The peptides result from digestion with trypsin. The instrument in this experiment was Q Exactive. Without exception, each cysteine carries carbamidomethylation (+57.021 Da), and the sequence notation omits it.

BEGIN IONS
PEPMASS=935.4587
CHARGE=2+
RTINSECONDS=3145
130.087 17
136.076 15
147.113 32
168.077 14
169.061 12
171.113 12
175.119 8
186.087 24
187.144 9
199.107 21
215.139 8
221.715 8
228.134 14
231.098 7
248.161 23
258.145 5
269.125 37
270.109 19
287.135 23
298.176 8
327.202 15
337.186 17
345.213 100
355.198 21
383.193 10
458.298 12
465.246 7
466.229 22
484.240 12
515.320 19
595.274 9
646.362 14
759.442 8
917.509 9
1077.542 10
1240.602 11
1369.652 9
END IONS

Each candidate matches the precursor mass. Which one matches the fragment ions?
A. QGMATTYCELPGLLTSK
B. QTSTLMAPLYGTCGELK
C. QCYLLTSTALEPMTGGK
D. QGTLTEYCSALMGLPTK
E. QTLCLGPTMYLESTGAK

Select D (QGTLTEYCSALMGLPTK). The matched b and y ions number 2 for A, 1 for B, 1 for C, 13 for D and 1 for E.

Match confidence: 0.99
Fragment assignments:
ion	m/z
y3	345.213
b3-H2O	269.125
y1	147.113
b2	186.087
y2	248.161
b3	287.135
PT internal	199.107
b3-NH3	270.109
y5	515.320
y1-NH3	130.087
imm. Y	136.076
y3-H2O	327.202
y6	646.362
b2-H2O	168.077
GL internal	171.113
b5-NH3	484.240
b2-NH3	169.061
y4	458.298
y11	1240.602
y10	1077.542
b4-NH3	383.193
TL-CO internal	187.144
y9	917.509
y12	1369.652
y7	759.442
TL internal	215.139
TE internal	231.098